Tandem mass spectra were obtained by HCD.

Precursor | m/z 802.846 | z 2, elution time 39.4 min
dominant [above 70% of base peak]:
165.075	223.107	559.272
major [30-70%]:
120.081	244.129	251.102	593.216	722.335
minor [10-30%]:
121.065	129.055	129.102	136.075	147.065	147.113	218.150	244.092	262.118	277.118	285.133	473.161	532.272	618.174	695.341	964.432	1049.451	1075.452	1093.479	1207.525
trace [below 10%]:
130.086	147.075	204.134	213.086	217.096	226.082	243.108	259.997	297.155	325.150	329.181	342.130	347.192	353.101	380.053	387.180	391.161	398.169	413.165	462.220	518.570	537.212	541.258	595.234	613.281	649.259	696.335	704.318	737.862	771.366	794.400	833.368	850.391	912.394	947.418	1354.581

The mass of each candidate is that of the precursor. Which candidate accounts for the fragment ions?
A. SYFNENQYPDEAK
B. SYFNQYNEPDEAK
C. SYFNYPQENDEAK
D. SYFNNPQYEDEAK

The answer is A, SYFNENQYPDEAK. Looking at matched b and y ions, we get 13 for A, 10 for B, 10 for C and 9 for D.

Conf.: confident
Peak assignments: 120.08 = immonium F | 129.10 = y1-H2O+ | 130.09 = y1-NH3+ | 136.08 = immonium Y | 147.11 = y1+ | 213.09 = int. PD | 218.15 = y2+ | 223.11 = a2+ | 226.08 = int. NE-H2O | 243.11 = int. NQ | 244.09 = int. NE | 251.10 = b2+ | 262.12 = int. FN | 329.18 = y3-H2O+ | 342.13 = int. PDE | 347.19 = y3+ | 391.16 = int. FNE | 398.17 = b3+ | 413.17 = int. PDEA | 462.22 = y4+ | 541.26 = y5-H2O+ | 559.27 = y5+ | 704.32 = y6-H2O+ | 722.34 = y6+ | 833.37 = y7-NH3+ | 850.39 = y7+ | 947.42 = y8-NH3+ | 964.43 = y8+ | 1093.48 = y9+ | 1207.53 = y10+ | 1354.58 = y11+